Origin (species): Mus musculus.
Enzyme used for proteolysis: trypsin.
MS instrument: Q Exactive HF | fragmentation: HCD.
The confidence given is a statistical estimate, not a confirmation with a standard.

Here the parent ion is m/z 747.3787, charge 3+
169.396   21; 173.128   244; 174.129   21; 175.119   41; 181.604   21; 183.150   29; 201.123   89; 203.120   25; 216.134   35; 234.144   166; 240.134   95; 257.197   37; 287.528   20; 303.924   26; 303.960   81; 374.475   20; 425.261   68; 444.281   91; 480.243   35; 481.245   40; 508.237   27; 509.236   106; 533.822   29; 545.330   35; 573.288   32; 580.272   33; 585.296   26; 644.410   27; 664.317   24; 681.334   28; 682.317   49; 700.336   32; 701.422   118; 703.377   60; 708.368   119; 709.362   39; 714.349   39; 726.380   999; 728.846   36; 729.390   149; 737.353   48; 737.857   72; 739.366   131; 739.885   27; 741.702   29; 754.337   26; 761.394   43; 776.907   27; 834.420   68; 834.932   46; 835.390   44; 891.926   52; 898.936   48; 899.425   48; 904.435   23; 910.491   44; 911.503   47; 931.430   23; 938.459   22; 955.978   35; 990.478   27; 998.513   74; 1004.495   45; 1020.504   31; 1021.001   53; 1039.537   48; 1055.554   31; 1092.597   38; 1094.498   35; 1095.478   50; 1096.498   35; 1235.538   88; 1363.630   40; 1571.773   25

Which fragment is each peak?
234.14 is y2 +SK; 444.28 is y4 +PI; 545.33 is y5 +T; 644.41 is y6 +V; 910.49 is y8 +HE; 1039.54 is y9 +E; 703.38 is y12++ +THK; 834.42 is y14++ +FD; 891.93 is y15++ +D; 955.98 is y16++ +K; 1020.50 is y17++ +E; 201.12 is b2 +TV; 573.29 is b5 +EKD; 835.39 is b7 +FD; 898.94 is b15++; 216.13 is y2-H2O; 938.46 is b16-H2O++; 173.13 is a2; 741.70 is prec-NH3+++; 1021.00 is y17++ isotope

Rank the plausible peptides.
TVEKDFDTHKEHEVTPISK
Conf.: 0.99

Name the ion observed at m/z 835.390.
Ion b7 is the peak at m/z 835.390: the first 7 residues (TVEKDFD), charge 1+.

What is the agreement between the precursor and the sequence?
Referenced to the computed m/z of 747.3780, the error is +1.0 ppm.

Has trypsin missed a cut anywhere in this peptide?
Cleavage did not occur after K4 and K10; the total is 2.